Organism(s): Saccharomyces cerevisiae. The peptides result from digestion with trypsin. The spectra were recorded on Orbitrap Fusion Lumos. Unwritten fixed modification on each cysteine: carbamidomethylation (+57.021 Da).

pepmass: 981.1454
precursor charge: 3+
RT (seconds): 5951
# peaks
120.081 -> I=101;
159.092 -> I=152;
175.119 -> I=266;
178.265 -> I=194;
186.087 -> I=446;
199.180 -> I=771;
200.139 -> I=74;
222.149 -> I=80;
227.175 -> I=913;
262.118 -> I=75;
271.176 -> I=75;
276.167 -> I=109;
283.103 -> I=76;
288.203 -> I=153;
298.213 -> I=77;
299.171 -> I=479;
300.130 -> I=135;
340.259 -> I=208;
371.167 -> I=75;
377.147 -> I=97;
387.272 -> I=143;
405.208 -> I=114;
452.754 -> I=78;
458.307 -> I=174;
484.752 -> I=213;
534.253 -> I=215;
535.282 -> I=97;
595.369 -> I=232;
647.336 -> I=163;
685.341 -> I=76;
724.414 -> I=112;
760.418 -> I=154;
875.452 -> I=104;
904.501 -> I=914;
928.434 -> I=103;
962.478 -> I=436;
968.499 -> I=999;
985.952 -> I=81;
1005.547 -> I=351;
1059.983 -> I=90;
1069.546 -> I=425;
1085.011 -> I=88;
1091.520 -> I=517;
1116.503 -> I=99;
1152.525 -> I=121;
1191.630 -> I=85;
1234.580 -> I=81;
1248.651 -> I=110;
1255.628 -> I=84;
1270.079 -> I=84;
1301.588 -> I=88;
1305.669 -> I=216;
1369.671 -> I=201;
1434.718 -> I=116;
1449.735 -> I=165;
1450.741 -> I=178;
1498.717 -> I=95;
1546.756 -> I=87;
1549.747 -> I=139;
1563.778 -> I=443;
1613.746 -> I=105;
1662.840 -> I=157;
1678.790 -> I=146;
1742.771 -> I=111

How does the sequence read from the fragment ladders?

Taking the precursor at m/z 981.1454 with its charge of 3+, we get a neutral mass of 2940.414 Da.

Beginning at water plus a proton (19.018), read the y ions from the C-terminus:
y1 175.119: +156.101 = R
y2 288.203: +113.084 = L/I
y3 387.272: +99.069 = V
y4 458.307: +71.035 = A
y5 595.369: +137.062 = H
y6 724.414: +129.045 = E
y8 968.499: +244.085 = a gap, perhaps D + E, or M(+15.99) + P
y9 1069.546: +101.047 = T
y10 1255.628: +186.082 = W
y(n) 1369.671: +114.043 = tentatively N, or G + G
y(n) 1498.717: +129.046 = E
y(n) 1613.746: +115.029 = D
y(n) 1742.771: +129.025 = E
Beyond the last y ion, up to the whole peptide (MH+): 1198.65 = unidentified residues

In the b series, reading runs from the N-terminus and begins at a proton (1.007):
b2 227.175: +226.168 = tentatively L/I + L/I
b3 340.259: +113.084 = L/I

Across the two ladders, b 340.259 to the complement of y 1742.771: 859.40 = unidentified residues

From these steps alone: <gap 226.168>L<gap 859.40>EDE<gap 114.043>WT<gap 244.085>EHAVLR. Mass does not tell L from I, so L stands for either.

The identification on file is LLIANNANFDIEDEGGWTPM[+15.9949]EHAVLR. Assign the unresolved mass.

226.168: LL, 226.168 by calculation
859.40: ANNANFDI, 859.382 by calculation
114.043: GG, 114.043 by calculation
244.085: PM[+15.9949], 244.088 by calculation
Peptide mass: 2940.408 Da (calculated).

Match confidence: high
Marked peaks: {"120.081": "imm. F", "159.092": "imm. W", "175.119": "y(1)", "186.087": "int AN", "199.180": "a(2)", "227.175": "b(2)", "262.118": "int NF", "271.176": "y(2)-NH3", "288.203": "y(2)", "298.213": "int LIA", "299.171": "int IAN", "300.130": "int ANN", "340.259": "b(3)", "371.167": "int ANNA", "377.147": "int NFD", "387.272": "y(3)", "452.754": "y(8)-CH4SO^2", "458.307": "y(4)", "484.752": "y(8)^2", "535.282": "y(9)^2", "595.369": "y(5)", "685.341": "y(12)^2", "724.414": "y(6)", "904.501": "y(8)-CH4SO", "928.434": "y(16)^2", "968.499": "y(8)", "985.952": "y(17)^2", "1005.547": "y(9)-CH4SO", "1069.546": "y(9)", "1116.503": "y(19)^2", "1191.630": "y(10)-CH4SO", "1248.651": "y(11)-CH4SO", "1255.628": "y(10)", "1301.588": "y(23)^2", "1305.669": "y(12)-CH4SO", "1369.671": "y(12)", "1434.718": "y(13)-CH4SO", "1498.717": "y(13)", "1549.747": "y(14)-CH4SO", "1613.746": "y(14)", "1678.790": "y(15)-CH4SO", "1742.771": "y(15)"}